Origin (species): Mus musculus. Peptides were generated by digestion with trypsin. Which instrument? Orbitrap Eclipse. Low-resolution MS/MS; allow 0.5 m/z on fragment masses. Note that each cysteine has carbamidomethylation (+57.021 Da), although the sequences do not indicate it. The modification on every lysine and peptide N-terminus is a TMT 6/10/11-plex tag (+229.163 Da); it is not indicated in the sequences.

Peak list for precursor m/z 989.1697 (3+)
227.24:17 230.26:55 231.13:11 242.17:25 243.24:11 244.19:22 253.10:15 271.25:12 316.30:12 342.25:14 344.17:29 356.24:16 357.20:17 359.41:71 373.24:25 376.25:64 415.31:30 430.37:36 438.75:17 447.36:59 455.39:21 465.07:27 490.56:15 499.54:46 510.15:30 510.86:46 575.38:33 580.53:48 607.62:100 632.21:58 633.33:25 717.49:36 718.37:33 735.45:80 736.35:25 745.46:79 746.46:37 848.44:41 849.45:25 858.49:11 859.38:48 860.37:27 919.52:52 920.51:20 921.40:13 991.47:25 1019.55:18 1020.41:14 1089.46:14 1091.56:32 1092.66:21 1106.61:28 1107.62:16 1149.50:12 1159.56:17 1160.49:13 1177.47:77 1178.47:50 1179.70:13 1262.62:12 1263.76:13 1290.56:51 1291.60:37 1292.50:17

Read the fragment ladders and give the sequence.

A precursor at m/z 989.1697 with charge 3+ means a neutral mass of 2964.487 Da.

The y-ion series, read from the C-terminus, with a start of 19.018 (water plus a proton):
y1 376.25: +357.23 = K(+229.16)
y2 447.36: +71.11 = A
y3 607.62: +160.26 = C(+57.02)
y4 735.45: +127.83 = Q
y5 848.44: +112.99 = L/I
y6 919.52: +71.08 = A
y8 1091.56: +172.04 = a gap that fits A + T, or D + G (order open)
From the last y ion to the whole peptide (MH+): 1873.93 = a gap (residues unknown)

b series, read from the N-terminus, beginning at a proton (1.007):
b1 344.17: +343.16 = N with the terminal +229.16
b2 415.31: +71.14 = A
b3 575.38: +160.07 = C(+57.02)
b4 632.21: +56.83 = G
b5 745.46: +113.25 = L/I
b6 859.38: +113.92 = N
b7 1019.55: +160.17 = C(+57.02)
b8 1106.61: +87.06 = S
b9 1177.47: +70.86 = A
b10 1290.56: +113.09 = L/I

b 1290.56 plus y 1091.56 differs from the neutral mass plus two protons by 584.38 = a gap (residues unknown)

That gives NACGLNCSAL[gap 584.38][gap 172.04]ALQCAK; these steps do not settle the rest. Leu and Ile weigh the same, so both are written L.

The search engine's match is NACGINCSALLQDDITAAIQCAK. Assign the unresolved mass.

584.38 Da is LQDDI, whose residues add up to 584.281.
172.04 Da is TA, whose residues add up to 172.085.
The whole peptide comes to 2964.487 Da, against 2964.487 measured.

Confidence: secure
What each peak is:
607.62 → y(3)
735.45 → y(4)
745.46 → b(5)
1177.47 → b(9)
376.25 → y(1)
447.36 → y(2)
632.21 → b(4)
919.52 → y(6)
1290.56 → b(10)
1178.47 → b(9) isotope
859.38 → b(6)
848.44 → y(5)
1291.60 → b(10) isotope
746.46 → b(5) isotope
575.38 → b(3)
1091.56 → y(8)
415.31 → b(2)
344.17 → b(1)
1106.61 → b(8)
860.37 → b(6) isotope
736.35 → y(4) isotope
849.45 → y(5) isotope
633.33 → b(4) isotope
991.47 → a(7)
1092.66 → y(8) isotope
920.51 → y(6) isotope
1019.55 → b(7)
1159.56 → b(9)-H2O
1107.62 → b(8) isotope
1020.41 → b(7) isotope
1089.46 → b(8)-NH3
1160.49 → b(9)-H2O isotope
1149.50 → a(9)
1262.62 → a(10)
316.30 → a(1)